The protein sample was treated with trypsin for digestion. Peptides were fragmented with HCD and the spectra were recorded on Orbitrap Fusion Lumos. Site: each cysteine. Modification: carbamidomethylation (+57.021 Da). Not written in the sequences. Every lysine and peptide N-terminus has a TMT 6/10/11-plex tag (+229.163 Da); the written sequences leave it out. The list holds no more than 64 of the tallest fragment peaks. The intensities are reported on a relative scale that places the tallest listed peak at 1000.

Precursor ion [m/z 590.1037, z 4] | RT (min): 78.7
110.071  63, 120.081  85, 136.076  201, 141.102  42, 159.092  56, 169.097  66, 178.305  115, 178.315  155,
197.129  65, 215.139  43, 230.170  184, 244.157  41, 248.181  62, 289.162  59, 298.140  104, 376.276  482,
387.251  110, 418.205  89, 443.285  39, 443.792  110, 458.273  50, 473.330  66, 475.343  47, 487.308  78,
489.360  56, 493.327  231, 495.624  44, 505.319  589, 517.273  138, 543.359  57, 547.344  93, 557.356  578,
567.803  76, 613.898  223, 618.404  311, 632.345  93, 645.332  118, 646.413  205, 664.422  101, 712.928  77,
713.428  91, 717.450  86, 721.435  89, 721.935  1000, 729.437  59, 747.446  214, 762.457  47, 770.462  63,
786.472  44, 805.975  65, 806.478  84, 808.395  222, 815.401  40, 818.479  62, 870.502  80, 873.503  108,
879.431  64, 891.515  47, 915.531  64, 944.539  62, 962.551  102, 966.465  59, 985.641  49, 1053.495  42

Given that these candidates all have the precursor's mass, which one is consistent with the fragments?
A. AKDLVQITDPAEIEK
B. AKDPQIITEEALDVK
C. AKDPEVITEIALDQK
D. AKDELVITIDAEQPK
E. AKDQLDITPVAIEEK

Option A, AKDLVQITDPAEIEK. For the b and y ions, the match counts are 18 for A, 3 for B, 2 for C, 3 for D and 7 for E.

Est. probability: 99%
Marked peaks: {"141.102": "internal PA-CO", "169.097": "internal PA", "197.129": "internal IT-H2O", "215.139": "internal IT", "230.170": "tag ion", "244.157": "y2-H2O++", "298.140": "internal PAE", "376.276": "y1+", "387.251": "b3++", "443.792": "b4++", "458.273": "y6++", "487.308": "y2-H2O+", "493.327": "b5++", "505.319": "y2+", "557.356": "b6++", "613.898": "b7++", "618.404": "y3+", "664.422": "b8++", "712.928": "b9-H2O++", "713.428": "b9-NH3++", "721.935": "b9++", "729.437": "y4-H2O+", "747.446": "y4+", "770.462": "b10++", "786.472": "prec+++", "805.975": "b11++", "806.478": "b11++ M+1", "818.479": "y5+", "870.502": "b12++", "915.531": "y6+", "985.641": "b5+"}